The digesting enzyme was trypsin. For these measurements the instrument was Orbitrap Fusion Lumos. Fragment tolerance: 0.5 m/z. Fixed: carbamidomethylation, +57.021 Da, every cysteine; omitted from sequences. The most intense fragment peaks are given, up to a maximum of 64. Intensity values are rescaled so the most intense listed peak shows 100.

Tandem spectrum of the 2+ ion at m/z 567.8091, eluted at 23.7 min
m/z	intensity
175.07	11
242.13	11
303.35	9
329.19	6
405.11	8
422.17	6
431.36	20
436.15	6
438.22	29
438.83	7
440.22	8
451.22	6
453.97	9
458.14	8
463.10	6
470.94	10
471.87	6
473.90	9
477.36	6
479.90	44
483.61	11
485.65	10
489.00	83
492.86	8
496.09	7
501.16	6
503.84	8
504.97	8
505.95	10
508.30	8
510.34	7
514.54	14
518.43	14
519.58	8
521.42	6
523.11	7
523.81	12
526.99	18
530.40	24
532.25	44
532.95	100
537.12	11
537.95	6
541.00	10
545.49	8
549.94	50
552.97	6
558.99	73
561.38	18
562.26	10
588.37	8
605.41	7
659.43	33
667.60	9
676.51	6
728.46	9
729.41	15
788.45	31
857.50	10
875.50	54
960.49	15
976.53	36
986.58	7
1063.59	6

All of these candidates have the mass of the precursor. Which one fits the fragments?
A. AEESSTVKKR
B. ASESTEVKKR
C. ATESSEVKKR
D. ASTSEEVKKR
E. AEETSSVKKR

D. Match counts for b and y ions: 9 for A, 11 for B, 9 for C, 14 for D and 9 for E.

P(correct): 0.99
Explained peaks: 175.07 y1, 242.13 b3-H2O, 303.35 y2, 329.19 b4-H2O, 431.36 y3, 438.22 y7++, 458.14 b5-H2O, 479.90 y8-H2O++, 489.00 y8++, 530.40 y4, 532.25 y9++, 558.99 precursor-H2O++, 659.43 y5, 788.45 y6, 857.50 y7-H2O, 875.50 y7, 960.49 b9, 976.53 y8, 1063.59 y9